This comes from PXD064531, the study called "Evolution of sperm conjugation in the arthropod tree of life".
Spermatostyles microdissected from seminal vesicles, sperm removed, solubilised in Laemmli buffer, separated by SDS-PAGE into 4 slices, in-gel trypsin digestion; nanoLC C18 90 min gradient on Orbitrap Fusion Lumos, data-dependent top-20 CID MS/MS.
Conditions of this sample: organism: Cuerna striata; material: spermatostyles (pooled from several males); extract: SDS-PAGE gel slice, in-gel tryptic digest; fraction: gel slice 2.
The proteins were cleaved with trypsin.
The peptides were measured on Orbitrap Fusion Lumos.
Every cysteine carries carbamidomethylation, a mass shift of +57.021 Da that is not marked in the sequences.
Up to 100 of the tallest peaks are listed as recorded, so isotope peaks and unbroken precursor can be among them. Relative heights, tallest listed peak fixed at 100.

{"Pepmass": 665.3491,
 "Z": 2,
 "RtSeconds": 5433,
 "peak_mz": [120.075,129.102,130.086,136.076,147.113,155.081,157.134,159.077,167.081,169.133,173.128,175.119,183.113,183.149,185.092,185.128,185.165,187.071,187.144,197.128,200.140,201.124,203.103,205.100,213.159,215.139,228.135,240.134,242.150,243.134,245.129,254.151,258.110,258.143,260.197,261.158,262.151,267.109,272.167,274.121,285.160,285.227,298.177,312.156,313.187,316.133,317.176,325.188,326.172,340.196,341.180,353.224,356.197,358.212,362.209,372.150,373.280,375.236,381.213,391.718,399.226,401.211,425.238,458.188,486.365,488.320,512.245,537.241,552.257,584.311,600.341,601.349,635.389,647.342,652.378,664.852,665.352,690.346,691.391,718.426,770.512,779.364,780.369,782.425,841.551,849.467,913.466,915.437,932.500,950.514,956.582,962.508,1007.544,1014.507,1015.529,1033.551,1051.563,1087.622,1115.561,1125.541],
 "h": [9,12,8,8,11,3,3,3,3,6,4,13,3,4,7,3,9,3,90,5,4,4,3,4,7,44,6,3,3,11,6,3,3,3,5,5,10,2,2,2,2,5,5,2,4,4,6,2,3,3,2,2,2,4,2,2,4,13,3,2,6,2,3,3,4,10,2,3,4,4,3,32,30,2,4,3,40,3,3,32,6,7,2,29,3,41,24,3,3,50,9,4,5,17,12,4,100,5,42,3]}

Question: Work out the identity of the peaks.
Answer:
mz,ion
175.119,y1 +R
262.151,y2 +S
375.236,y3 +L
488.320,y4 +I
635.389,y5 +F
782.425,y6 +M[Oxidation]
391.718,y6(2+)
913.466,y7 +M
1014.507,y8 +T
1115.561,y9 +T
215.139,b2 +TL
358.212,y3-NH3
718.426,y6-CH4SO
849.467,y7-CH4SO
950.514,y8-CH4SO
1051.563,y9-CH4SO
197.128,b2-H2O
298.177,b3-H2O
399.226,b4-H2O
187.144,a2
665.352,p(2+)

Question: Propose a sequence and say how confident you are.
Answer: TLTTMM[Oxidation]FILSR
Assignment confidence: confident, 99%
Another precursor seems to contribute: LEMDAGQVLLLK [z=2] - y1 147.113, b2 243.134, y2 260.197, y3 373.280, y4 486.365, y7 770.512, y8 841.551, y9 956.582, y10 1087.622